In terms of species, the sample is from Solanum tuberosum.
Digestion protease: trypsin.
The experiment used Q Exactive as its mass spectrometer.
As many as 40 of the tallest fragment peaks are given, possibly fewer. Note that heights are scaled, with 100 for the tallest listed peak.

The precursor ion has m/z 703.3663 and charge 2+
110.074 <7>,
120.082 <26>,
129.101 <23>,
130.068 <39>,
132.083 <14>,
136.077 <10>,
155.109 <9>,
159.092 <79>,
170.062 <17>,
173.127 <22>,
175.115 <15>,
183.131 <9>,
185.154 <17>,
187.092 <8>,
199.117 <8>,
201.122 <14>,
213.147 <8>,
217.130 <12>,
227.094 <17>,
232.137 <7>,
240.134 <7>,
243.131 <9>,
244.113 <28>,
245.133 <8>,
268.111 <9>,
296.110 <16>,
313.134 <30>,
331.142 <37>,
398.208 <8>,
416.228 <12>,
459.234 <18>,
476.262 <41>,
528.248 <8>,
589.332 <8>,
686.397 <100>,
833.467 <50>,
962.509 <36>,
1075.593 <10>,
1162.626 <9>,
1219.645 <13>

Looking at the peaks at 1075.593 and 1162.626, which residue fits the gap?
With a residue mass of 87.032, serine (S) matches the gap of 87.033.

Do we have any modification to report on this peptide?
No, none to report.

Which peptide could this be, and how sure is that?
WGSIEFPLPFGR [99%]

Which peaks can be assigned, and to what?
ion	m/z
y6	686.397
imm(W)	159.092
y7	833.467
y4	476.262
b3	331.142
y8	962.509
imm(F)	120.082
internal SI-CO	173.127
y4-NH3	459.234
internal SI	201.122
y11	1219.645
y9	1075.593
y10	1162.626
y2	232.137

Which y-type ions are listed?
y2, y4, y6, y7, y8, y9, y10 and y11.